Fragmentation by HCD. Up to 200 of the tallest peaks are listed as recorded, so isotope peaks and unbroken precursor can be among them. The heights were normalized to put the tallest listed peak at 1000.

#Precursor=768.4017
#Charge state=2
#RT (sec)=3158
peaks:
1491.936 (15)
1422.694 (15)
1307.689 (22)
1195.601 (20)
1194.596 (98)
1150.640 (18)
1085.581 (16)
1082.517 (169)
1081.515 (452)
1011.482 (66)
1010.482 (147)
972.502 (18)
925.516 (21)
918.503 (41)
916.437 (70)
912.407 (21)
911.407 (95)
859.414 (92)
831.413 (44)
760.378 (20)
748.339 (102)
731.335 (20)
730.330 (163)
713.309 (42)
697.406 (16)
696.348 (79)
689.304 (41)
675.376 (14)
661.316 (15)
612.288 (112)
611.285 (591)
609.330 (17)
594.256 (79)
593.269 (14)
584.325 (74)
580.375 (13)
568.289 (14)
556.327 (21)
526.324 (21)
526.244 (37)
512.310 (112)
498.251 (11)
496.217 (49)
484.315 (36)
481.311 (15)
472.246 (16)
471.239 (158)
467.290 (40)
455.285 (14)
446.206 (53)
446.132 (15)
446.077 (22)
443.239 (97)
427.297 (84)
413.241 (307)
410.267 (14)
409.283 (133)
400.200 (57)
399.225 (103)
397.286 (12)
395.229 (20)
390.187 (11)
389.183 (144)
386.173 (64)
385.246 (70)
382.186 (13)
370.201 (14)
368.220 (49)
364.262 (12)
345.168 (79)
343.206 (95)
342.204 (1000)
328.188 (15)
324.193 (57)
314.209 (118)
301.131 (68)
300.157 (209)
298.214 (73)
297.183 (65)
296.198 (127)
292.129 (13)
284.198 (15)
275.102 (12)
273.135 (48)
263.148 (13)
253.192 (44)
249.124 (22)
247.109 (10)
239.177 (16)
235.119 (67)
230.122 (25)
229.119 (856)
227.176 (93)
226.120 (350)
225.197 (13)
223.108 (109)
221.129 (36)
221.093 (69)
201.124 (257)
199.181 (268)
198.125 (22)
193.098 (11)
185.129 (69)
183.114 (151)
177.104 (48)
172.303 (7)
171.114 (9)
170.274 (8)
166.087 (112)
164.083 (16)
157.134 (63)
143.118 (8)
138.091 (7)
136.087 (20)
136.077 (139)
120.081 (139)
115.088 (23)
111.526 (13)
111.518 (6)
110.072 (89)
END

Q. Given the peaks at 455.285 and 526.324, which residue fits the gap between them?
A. That is a gap of 71.039, so it matches alanine (A) (residue mass 71.037).

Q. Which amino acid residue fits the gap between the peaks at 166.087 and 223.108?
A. Measured gap 57.021 versus residue mass 57.021: a match to glycine (G).

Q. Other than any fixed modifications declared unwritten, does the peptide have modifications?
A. No, none.

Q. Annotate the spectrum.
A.
y1	166.087
y2	223.108
y3	386.173
y5	611.285
y6	748.339
y7	911.407
y8	1010.482
y9	1081.515
y10	1194.596
y11	1307.689
b2	229.119
b3	342.204
b4	455.285
b5	526.324
b8	925.516
b10	1150.640
y4-H2O	496.217
y5-NH3	594.256
b3-H2O	324.193
a2	201.124
a3	314.209
AV-CO internal	143.118
IA-CO internal	157.134
AV internal	171.114
IA internal	185.129
YG-CO internal	193.098
PQ-CO internal	198.125
LI-CO internal	199.181
YG internal	221.093
PQ internal	226.120
LI internal	227.176
HP internal	235.119
YH-CO internal	273.135
IAV internal	284.198
QY internal	292.129
LIA internal	298.214
YH internal	301.131
PQY internal	389.183
VYH internal	400.200
DLIA internal	413.241
PQYG internal	446.206
AVYH internal	471.239
YHPQ internal	526.244
H immonium	110.072
F immonium	120.081
Y immonium	136.077
b2 13C	230.122
b3 13C	343.206
PQY internal 13C	390.187
AVYH internal 13C	472.246
y5 13C	612.288
y7 13C	912.407
y8 13C	1011.482
y9 13C	1082.517
y10 13C	1195.601

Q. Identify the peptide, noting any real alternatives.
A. IDLIAVYHPQYGF
Reliability: firm

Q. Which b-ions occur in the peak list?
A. b2, b3, b4, b5, b8 and b10.

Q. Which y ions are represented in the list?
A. y1, y2, y3, y5, y6, y7, y8, y9, y10 and y11.

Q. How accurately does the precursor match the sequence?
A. That is an error of +4.4 ppm, since the calculated m/z is 768.3983.

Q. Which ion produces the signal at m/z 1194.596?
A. The peak at m/z 1194.596 is y10: the last 10 residues (IAVYHPQYGF), charge 1+.